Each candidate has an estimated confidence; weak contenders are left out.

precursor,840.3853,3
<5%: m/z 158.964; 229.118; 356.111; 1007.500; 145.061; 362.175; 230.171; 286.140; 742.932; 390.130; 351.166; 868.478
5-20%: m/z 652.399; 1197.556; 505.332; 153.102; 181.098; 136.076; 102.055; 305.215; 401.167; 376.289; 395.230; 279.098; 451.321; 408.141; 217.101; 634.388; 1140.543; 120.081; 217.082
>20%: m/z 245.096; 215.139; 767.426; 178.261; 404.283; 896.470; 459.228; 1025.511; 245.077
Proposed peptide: (tmtpro)-VTFDEEN(deam)GLDEYDEVPM(ox)PV (high, 95%)
Mods: a TMTpro tag on the N-terminus, deamidation on N7 and oxidation on M17 | Formula: C104[13C]7H164N20[15N]2O42S | Monoisotopic mass: 2518.1270 Da | Intensity explained: 85% | Protein: Band 3 anion transport protein (Slc4a1, P04919) | Protein positions: 911-929 | Species: Mus musculus
Fragment matches: 215.139 [y2], 362.175 [y3], 459.228 [y4], 404.283 [b1], 505.332 [b2], 652.399 [b3], 767.426 [b4], 896.470 [b5], 1025.511 [b6], 1140.543 [b7], 1197.556 [b8], 395.230 [y4-CH4SO], 634.388 [b3-H2O], 1007.500 [b6-H2O], 376.289 [a1], 868.478 [a5], 217.082 [DE-CO internal], 217.101 [PM(ox)-CO internal], 229.118 [LD internal], 245.077 [DE internal], 245.096 [PM(ox) internal], 279.098 [YD internal], 286.140 [N(deam)GL internal], 390.130 [DEY-H2O internal], 401.167 [N(deam)GLD internal], 408.141 [DEY internal], 102.055 [imm. E], 120.081 [imm. F], 136.076 [imm. Y], 305.215 [whole tag]

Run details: The sample was sourced from Mus musculus. Experimental condition: material: heart. The protease used was trypsin. Instrument = Orbitrap Fusion Lumos; fragmentation = HCD.